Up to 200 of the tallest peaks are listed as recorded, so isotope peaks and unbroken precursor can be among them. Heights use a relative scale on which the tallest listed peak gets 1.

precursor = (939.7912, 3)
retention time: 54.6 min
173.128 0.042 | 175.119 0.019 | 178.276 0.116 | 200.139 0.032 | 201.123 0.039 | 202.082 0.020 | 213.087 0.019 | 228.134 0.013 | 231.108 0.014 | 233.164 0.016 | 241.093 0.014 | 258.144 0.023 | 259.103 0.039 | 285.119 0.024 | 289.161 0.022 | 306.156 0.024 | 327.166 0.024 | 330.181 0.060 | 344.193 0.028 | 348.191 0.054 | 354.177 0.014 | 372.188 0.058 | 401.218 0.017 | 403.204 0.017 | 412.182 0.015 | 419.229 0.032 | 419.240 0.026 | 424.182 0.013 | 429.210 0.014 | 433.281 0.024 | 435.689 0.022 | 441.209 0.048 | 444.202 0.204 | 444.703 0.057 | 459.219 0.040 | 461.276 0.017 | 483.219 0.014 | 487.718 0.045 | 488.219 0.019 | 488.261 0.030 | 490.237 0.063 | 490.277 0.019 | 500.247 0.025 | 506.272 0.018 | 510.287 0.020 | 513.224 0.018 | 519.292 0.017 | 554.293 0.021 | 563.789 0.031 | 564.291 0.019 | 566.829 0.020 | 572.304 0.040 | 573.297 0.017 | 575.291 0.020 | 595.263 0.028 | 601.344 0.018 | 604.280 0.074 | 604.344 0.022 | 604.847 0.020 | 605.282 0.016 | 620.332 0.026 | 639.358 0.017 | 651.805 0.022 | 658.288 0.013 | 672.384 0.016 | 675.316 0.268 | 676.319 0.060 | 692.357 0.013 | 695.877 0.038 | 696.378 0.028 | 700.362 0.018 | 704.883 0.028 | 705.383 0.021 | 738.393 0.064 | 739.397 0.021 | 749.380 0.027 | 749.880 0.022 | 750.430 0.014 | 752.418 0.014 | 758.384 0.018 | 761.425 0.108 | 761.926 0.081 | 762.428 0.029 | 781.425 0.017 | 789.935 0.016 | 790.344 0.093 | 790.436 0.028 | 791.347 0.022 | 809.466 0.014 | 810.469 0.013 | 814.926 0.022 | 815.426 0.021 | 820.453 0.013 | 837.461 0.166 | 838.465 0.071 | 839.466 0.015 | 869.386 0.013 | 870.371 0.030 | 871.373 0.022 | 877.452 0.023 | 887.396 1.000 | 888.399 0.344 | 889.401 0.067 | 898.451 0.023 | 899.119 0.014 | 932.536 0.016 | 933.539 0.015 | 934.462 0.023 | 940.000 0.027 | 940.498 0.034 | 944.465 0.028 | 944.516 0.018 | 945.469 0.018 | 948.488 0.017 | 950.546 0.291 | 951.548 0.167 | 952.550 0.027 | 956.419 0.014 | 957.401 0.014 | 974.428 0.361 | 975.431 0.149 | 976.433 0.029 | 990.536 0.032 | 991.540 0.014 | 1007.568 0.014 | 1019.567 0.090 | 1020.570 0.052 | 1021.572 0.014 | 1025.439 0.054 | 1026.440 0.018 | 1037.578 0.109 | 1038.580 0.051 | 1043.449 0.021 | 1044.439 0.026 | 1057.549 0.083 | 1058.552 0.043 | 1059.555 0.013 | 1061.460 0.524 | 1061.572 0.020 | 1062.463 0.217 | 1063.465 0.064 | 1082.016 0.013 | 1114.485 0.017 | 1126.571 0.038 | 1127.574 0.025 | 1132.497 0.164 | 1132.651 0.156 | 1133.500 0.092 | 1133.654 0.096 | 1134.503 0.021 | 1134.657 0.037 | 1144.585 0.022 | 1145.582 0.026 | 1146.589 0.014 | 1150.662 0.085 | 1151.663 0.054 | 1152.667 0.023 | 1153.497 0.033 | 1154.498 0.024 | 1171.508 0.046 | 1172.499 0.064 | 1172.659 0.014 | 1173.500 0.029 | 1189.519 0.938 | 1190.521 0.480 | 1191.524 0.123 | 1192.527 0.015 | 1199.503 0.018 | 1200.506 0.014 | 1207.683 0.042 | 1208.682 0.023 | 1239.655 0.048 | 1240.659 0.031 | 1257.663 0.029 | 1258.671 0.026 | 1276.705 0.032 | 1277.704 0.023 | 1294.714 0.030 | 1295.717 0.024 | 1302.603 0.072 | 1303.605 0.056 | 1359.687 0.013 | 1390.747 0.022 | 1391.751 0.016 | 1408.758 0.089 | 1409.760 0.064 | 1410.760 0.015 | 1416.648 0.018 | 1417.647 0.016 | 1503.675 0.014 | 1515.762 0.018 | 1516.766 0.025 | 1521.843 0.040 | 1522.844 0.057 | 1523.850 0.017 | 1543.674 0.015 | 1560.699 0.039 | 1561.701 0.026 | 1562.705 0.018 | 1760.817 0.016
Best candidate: ISFLAC(+57.02)H(+15.99)VISIGSNIGASSPDANSNNR - 70%
Measured neutral mass: 2816.352 Da
Ion assignments:
175.119 → y1
289.161 → y2
403.204 → y3
490.237 → y4
604.280 → y5
675.316 → y6
790.344 → y7
887.396 → y8
444.202 → y8^2
974.428 → y9
487.718 → y9^2
1061.460 → y10
1132.497 → y11
1189.519 → y12
595.263 → y12^2
1302.603 → y13
651.805 → y13^2
1416.648 → y14
1503.675 → y15
1560.699 → y16
1760.817 → y18
201.123 → b2
348.191 → b3
461.276 → b4
944.465 → b8
1057.549 → b9
1144.585 → b10
1257.663 → b11
1515.762 → b14
758.384 → b14^2
814.926 → b15^2
658.288 → y6-17
869.386 → y8-18
870.371 → y8-17
435.689 → y8-17^2
956.419 → y9-18
957.401 → y9-17
1043.449 → y10-18
1044.439 → y10-17
1114.485 → y11-18
1171.508 → y12-18
1172.499 → y12-17
1543.674 → y16-17
330.181 → b3-18
1126.571 → b10-18
563.789 → b10-18^2
1239.655 → b11-18
620.332 → b11-18^2
749.380 → b14-18^2
173.128 → a2
433.281 → a4
200.139 → int. NI-28
202.082 → int. SN
213.087 → int. PD
228.134 → int. NI
241.093 → int. GSN-18
258.144 → int. SIG
259.103 → int. GSN
372.188 → int. IGSN
419.229 → int. SFLA
444.703 → y8^2 iso1
488.219 → y9^2 iso1
564.291 → b10-18^2 iso1
605.282 → y5 iso1
676.319 → y6 iso1
749.880 → b14-18^2 iso1
791.347 → y7 iso1
815.426 → b15^2 iso1
871.373 → y8-17 iso1
888.399 → y8 iso1
889.401 → y8 iso2
945.469 → b8 iso1
975.431 → y9 iso1
976.433 → y9 iso2
1058.552 → b9 iso1
1059.555 → b9 iso2
1062.463 → y10 iso1
1063.465 → y10 iso2
1127.574 → b10-18 iso1
1133.500 → y11 iso1
1134.503 → y11 iso2
1145.582 → b10 iso1
1146.589 → b10 iso2
1173.500 → y12-17 iso1
1190.521 → y12 iso1
1191.524 → y12 iso2
1192.527 → y12 iso3
1240.659 → b11-18 iso1
1258.671 → b11 iso1
1303.605 → y13 iso1
1417.647 → y14 iso1
1516.766 → b14 iso1
1561.701 → y16 iso1
1562.705 → y16 iso2

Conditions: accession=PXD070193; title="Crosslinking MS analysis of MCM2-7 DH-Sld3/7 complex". Sample organism: Saccharomyces cerevisiae. Sample conditions: run type: fraction series; material: purified MCM2-7 double hexamer-Sld3/Sld7 protein complex; treatment: BS3 crosslinking; dose: 5 mM BS3; extract: tryptic peptides, size exclusion enriched crosslinked peptides; fraction: SEC fraction 8. The protein sample was treated with trypsin for digestion. Which instrument? Orbitrap Fusion Lumos.